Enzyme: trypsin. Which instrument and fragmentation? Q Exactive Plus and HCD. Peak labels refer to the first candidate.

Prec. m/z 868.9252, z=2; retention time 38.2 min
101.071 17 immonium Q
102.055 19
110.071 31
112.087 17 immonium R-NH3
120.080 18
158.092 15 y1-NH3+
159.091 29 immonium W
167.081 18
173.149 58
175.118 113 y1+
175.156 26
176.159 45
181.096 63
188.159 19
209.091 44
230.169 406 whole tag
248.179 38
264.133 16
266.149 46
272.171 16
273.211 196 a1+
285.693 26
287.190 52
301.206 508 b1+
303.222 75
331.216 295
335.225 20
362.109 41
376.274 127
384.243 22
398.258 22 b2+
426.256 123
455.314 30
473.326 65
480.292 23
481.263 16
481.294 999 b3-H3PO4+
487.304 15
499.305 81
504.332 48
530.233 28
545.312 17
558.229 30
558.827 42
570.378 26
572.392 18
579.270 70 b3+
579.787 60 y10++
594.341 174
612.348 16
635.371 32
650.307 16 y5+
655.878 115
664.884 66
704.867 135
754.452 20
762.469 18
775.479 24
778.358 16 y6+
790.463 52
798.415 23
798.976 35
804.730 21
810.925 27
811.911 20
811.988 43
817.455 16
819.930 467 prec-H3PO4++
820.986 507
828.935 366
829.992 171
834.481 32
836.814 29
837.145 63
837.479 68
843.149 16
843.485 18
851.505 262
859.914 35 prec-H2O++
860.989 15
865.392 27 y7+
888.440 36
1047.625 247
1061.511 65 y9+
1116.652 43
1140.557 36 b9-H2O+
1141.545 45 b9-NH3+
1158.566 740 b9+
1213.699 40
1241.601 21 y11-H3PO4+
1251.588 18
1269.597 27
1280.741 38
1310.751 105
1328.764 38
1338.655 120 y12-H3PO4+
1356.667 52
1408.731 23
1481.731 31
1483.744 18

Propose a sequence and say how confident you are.
[TMT6plex]-APT[Phospho]PPVSQAWMSR, probability 0.99

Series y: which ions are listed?
y1, y5, y6, y7, y9 and y10.

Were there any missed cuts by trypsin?
Zero missed sites.

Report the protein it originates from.
Intersectin-1 (itsn1, A0A8M2BIP7), residues 664 to 676.

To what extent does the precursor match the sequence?
A theoretical m/z of 868.9233 puts the error at +2.2 ppm.